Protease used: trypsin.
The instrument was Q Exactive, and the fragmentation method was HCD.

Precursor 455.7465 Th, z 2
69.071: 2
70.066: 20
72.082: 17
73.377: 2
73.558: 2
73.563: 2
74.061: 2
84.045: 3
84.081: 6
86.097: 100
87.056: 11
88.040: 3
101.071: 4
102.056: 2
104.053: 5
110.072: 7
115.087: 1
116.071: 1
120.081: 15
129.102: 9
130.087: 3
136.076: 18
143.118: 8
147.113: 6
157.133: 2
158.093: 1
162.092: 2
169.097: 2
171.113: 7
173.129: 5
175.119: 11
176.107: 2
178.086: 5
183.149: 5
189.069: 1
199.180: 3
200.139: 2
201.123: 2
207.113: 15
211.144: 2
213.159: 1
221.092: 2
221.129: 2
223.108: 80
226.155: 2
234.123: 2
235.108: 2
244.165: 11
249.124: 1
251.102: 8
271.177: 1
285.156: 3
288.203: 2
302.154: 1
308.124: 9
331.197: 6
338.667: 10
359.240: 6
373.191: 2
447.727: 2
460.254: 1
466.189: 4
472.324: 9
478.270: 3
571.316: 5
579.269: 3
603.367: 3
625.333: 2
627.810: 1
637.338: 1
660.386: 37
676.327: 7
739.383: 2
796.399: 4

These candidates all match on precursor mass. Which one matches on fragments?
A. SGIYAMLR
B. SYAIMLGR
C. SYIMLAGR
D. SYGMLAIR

Final answer: D, SYGMLAIR.

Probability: 99%
Ion assignments: 175.119: y1 +R, 288.203: y2 +I, 359.240: y3 +A, 472.324: y4 +L, 603.367: y5 +M, 660.386: y6 +G, 251.102: b2 +SY, 308.124: b3 +G, 158.093: y1-NH3, 271.177: y2-NH3, 223.108: a2, 189.069: internal-GM, 221.092: internal-YG, 302.154: internal-GML, 373.191: internal-GMLA, 86.097: immonium L/I, 104.053: immonium M, 136.076: immonium Y